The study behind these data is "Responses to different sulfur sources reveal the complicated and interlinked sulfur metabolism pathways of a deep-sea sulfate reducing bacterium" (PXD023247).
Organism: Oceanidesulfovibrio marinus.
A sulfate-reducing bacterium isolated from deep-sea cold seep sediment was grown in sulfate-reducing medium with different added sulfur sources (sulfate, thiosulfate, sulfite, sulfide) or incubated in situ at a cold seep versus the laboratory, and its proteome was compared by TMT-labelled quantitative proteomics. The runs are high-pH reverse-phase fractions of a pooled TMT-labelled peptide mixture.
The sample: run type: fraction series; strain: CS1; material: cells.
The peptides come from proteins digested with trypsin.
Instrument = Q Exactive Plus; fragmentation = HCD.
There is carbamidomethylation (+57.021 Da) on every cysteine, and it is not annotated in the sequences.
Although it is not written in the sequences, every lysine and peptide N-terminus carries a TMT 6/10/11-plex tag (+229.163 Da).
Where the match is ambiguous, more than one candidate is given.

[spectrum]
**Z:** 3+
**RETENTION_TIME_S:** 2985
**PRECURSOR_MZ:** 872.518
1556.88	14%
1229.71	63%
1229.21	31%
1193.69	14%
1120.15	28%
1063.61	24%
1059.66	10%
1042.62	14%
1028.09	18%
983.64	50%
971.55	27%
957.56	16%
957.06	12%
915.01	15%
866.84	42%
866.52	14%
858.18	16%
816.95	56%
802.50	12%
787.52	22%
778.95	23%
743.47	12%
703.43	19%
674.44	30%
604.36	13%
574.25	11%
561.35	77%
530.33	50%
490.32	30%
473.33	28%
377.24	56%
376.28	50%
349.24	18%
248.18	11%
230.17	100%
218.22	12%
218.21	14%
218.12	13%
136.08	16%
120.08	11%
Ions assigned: tag ion (230.17), y3 (561.35), b1 (377.24), b12 2+ (816.95), b7 2+ (530.33), y1 (376.28), y7 (983.64), p-NH3 3+ (866.84), b2 (490.32), y4 (674.44), y18 2+ (1120.15), b15 2+ (971.55), y17 2+ (1063.61), y12 2+ (778.95), y5 (787.52), b4 (703.43), a1 (349.24), b16 2+ (1028.09), y15 2+ iso1 (957.56), Imm-Y (136.08), b14 2+ (915.01), b7-NH3 (1042.62), p-H2O 3+ (866.52), y12 (1556.88), b3 (604.36), y15 2+ (957.06), b5 (802.50), int. PPSYE (574.25), Imm-F (120.08), b7 (1059.66)
Peptide call: FINVVTRPPSYEPVLIGQK
Estimated confidence: almost certain
Formula: C117[13C]8H201N27[15N]2O31
Theoretical neutral mass: 2614.5252 Da
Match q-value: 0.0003